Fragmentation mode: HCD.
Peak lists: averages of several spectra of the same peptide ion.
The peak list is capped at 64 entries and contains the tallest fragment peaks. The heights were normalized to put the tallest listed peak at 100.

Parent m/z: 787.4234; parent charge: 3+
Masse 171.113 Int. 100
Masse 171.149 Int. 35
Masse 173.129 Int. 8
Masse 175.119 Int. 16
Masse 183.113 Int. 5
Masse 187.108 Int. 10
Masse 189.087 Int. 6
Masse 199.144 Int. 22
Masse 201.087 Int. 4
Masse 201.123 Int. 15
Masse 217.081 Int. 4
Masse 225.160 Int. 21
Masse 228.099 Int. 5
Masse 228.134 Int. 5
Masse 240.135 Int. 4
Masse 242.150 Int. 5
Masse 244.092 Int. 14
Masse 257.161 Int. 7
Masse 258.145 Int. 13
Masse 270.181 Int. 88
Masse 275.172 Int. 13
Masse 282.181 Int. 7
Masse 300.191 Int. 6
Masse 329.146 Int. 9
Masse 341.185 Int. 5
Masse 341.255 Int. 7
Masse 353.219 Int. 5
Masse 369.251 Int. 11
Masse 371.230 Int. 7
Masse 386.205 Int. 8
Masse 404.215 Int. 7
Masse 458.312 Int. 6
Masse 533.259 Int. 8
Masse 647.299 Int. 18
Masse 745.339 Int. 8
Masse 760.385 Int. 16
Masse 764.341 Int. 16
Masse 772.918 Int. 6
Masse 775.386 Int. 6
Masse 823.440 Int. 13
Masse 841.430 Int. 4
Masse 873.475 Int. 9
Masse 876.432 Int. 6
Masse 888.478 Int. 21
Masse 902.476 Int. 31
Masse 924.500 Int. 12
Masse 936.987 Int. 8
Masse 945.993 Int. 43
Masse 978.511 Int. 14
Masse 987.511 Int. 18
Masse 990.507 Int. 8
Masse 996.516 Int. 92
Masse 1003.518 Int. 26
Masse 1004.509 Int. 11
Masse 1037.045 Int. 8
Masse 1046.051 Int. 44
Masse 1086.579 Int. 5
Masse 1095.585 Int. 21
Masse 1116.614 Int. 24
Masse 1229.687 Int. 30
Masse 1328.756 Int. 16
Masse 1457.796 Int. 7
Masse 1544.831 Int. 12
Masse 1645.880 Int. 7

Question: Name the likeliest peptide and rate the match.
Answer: AVVVTSGTTSEVLLN(deam)KLNEEQK
Certainty: 0.99
Runners-up: none found

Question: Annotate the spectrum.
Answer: 275.17 y2, 404.22 y3, 533.26 y4, 647.30 y5, 760.39 y6, 888.48 y7, 1003.52 y8, 1116.61 y9, 1229.69 y10, 1328.76 y11, 1457.80 y12, 1544.83 y13, 772.92 y13 2+, 1645.88 y14, 823.44 y14 2+, 902.48 y16 2+, 945.99 y17 2+, 996.52 y18 2+, 1046.05 y19 2+, 1095.59 y20 2+, 171.11 b2, 270.18 b3, 369.25 b4, 257.16 y2-H2O, 258.15 y2-NH3, 386.21 y3-H2O, 936.99 y17-H2O 2+, 987.51 y18-H2O 2+, 1037.05 y19-H2O 2+, 1086.58 y20-H2O 2+, 341.26 a4, 171.15 int. VV-CO, 173.13 int. VT-CO, 183.11 int. VT-H2O, 189.09 int. TS, 199.14 int. VV, 201.12 int. VT, 217.08 int. SE, 228.13 int. LN, 244.09 int. NE, 282.18 int. VVT-H2O, 300.19 int. VVT, 1004.51 y8 13C

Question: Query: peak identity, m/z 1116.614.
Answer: The signal at m/z 1116.614 corresponds to y9, namely the last 9 residues (LNKLNEEQK), charge 1+.